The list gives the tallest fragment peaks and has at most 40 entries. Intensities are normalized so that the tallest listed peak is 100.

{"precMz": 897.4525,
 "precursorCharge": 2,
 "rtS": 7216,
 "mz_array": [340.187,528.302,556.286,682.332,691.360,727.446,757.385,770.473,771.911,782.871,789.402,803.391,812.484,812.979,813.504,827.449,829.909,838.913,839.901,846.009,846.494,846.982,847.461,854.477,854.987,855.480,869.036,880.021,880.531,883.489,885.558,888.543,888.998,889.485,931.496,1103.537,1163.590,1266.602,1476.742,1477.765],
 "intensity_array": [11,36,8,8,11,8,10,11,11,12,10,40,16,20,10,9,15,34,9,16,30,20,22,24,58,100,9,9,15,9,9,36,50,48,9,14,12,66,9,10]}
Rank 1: IMLSGETAKGDYPLEAV - very strong
Modified residues: none
Calculated mass: 1792.8917 Da
Mass error: -0.7 ppm
Matched intensity: 31%
Cleavages seen: 8 of 16
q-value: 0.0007
Taxon: Homo sapiens
Residues the ladder does not order: I1-E6, T7-A8, G10-D11, E15-A16
Peak assignments: b12 = 1266.602, b8 = 803.391, y5 = 528.302, b16++ = 838.913, b16-H2O++ = 829.909, b11 = 1103.537, y11 = 1163.590, y6 = 691.360, internal PLE = 340.187, b14 = 1476.742, b9 = 931.496, b13++ = 682.332

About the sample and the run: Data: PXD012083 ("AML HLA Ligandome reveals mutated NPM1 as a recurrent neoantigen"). Source organism: Homo sapiens. Sample conditions: material: peripheral blood mononuclear cells; clinical group: acute myeloid leukemia; extract: HLA-bound peptides (immunoprecipitation). Undigested sample; no protease applied. Fragmentation | CID.